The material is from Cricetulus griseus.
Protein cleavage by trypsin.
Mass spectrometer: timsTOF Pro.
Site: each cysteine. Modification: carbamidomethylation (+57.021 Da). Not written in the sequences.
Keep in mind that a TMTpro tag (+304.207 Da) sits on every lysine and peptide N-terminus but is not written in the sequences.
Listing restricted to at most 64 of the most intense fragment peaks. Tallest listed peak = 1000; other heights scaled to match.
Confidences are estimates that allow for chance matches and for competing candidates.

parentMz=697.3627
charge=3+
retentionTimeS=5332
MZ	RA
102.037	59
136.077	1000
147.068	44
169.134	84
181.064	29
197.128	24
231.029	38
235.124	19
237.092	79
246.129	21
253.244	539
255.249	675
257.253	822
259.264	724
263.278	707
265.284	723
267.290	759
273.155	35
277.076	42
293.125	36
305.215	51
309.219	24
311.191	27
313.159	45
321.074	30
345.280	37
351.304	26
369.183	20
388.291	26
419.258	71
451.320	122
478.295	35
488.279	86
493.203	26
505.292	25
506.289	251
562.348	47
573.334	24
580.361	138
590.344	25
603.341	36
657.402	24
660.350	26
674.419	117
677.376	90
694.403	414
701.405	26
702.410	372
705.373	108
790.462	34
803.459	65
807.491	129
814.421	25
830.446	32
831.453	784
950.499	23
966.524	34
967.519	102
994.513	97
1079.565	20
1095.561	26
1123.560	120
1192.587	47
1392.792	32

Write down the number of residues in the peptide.
The peptide has 12 residues.

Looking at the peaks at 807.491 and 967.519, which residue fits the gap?
Observed 160.028, residue mass 160.031, matched to cysteine (C) with carbamidomethylation.

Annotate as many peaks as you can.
[(451.320, "y1 +K"), (580.361, "y2 +E"), (694.403, "y3 +N"), (807.491, "y4 +I"), (967.519, "y5 +C"), (419.258, "b1 +N"), (506.289, "b2 +S"), (603.341, "b3 +P"), (702.410, "b4 +V"), (831.453, "b5 +E"), (994.513, "b6 +Y"), (1123.560, "b7 +E"), (562.348, "y2-H2O"), (677.376, "y3-NH3"), (790.462, "y4-NH3"), (950.499, "y5-NH3"), (488.279, "b2-H2O"), (814.421, "b5-NH3"), (478.295, "a2"), (674.419, "a4"), (803.459, "a5"), (966.524, "a6"), (1095.561, "a7"), (136.077, "Imm-Y"), (305.215, "cleaved tag")]

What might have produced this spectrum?
NSPVEYECINEK
Certainty: 0.99

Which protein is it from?
Copine-3 (Cpne3, G3I9G3), residues 242 to 253.

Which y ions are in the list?
y1, y2, y3, y4 and y5.

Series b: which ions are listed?
b1, b2, b3, b4, b5, b6 and b7.